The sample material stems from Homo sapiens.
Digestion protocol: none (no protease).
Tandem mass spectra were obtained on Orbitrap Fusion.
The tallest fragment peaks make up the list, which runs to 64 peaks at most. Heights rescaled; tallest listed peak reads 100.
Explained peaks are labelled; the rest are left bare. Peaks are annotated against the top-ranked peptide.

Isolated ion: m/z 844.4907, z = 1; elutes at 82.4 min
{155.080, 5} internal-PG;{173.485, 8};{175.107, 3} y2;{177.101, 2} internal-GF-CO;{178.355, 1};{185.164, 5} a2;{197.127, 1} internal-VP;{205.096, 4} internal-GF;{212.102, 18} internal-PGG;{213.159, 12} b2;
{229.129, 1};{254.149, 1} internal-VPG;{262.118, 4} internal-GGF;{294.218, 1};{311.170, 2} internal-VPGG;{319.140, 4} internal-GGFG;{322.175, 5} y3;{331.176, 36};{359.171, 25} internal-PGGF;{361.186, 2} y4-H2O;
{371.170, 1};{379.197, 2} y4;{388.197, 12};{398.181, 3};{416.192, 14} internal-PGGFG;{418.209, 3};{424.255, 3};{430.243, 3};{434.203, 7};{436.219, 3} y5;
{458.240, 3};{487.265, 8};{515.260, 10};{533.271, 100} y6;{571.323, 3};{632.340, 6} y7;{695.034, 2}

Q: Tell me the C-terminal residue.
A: Valine, symbol V.

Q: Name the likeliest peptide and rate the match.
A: VLVPGGFGV
Estimated confidence: 99%

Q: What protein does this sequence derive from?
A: CTP synthase 1 (CTPS1, P17812), residues 367 to 375.